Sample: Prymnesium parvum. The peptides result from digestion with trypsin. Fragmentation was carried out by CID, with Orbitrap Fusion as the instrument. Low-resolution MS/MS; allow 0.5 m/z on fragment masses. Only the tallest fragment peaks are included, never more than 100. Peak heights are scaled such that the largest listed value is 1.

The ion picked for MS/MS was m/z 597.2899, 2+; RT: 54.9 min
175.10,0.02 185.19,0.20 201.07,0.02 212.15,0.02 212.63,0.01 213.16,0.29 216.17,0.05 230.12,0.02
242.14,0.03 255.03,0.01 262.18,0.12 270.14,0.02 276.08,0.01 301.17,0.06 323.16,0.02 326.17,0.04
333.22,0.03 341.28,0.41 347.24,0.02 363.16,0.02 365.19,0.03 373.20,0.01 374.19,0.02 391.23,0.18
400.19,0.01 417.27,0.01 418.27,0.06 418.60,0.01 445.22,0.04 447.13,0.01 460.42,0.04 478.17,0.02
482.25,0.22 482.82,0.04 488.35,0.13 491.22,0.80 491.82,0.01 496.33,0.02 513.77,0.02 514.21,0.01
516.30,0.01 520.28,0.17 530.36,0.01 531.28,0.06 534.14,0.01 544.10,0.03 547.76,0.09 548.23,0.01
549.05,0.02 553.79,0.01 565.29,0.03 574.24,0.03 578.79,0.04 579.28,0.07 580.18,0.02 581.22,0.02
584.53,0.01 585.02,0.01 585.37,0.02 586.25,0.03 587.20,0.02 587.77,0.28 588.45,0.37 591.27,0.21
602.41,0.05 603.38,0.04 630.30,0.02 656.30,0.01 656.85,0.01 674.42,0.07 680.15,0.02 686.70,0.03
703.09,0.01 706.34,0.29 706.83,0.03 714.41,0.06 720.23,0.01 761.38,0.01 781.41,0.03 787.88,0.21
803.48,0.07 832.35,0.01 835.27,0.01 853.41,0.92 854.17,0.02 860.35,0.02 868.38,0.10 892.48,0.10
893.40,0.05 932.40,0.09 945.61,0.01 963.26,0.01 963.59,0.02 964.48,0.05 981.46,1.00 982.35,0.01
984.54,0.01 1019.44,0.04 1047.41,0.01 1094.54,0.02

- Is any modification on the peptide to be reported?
  Modifications to report: none.

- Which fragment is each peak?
  y1+ +R at 175.10, y2+ +S at 262.18, y3+ +E at 391.23, y4+ +E at 520.28, y5+ +A at 591.27, y6+ +D at 706.34, y7+ +F at 853.41, y8+ +Q at 981.46, y8++ at 491.22, y9++ +I at 547.76, b2+ +VI at 213.16, b3+ +Q at 341.28, b4+ +F at 488.35, b5+ +D at 603.38, b6+ +A at 674.42, b7+ +E at 803.48, b8+ +E at 932.40, b9+ +S at 1019.44, y5-NH3+ at 574.24, y8-NH3+ at 964.48, y8-H2O++ at 482.25, b5-NH3+ at 586.25, a2+ at 185.19, a4+ at 460.42, p-H2O++ at 588.45, y8+ M+1 at 982.35

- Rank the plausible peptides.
  VIQFDAEESR
Confidence: near certain, 99%

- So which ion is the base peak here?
  The signal at m/z 981.46 is annotated y8+: the last 8 residues (QFDAEESR), charge 1+.